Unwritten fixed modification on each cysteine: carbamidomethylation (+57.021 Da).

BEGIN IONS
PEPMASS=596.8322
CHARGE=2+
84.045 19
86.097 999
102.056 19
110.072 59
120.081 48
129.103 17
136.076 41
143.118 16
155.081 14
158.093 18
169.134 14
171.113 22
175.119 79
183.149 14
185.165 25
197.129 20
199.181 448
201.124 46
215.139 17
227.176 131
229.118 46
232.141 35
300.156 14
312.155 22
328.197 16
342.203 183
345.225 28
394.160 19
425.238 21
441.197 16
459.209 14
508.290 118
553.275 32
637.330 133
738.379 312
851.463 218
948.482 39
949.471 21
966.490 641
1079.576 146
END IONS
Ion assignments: 84.045 is immonium E-H2O | 86.097 is immonium L/I | 102.056 is immonium E | 136.076 is immonium Y | 143.118 is int LG-CO | 158.093 is y1-NH3 | 171.113 is int LG | 175.119 is y1 | 197.129 is int LT-H2O | 199.181 is a2 | 201.124 is int LD-CO | 215.139 is int LT | 227.176 is b2 | 229.118 is int LD | 232.141 is y2 | 328.197 is y3-NH3 | 342.203 is b3 | 345.225 is y3 | 394.160 is int TEY | 459.209 is int DLTE | 508.290 is y4 | 637.330 is y5 | 738.379 is y6 | 851.463 is y7 | 948.482 is y8-H2O | 949.471 is y8-NH3 | 966.490 is y8 | 1079.576 is y9
Top hit: ILDLTEYLGR [0.99]
Mods: none | Molecular formula: C54H89N13O17 | Mass error: -0.1 ppm | Share of listed intensity explained: 93% | Cleavages seen: 9 of 9 | Protein's organism: Streptomyces rimosus | Order not shown by the fragments: none

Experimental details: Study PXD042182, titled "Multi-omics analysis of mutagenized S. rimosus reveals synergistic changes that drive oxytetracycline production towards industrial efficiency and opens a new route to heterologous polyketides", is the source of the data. Sample source (organism): Streptomyces rimosus subsp. rimosus. Recorded for this sample: material: cells. The proteins had been digested by trypsin. MS/MS acquired on Q Exactive HF. Fragment m/z values are singly charged equivalents where a charge could be assigned, and as recorded otherwise.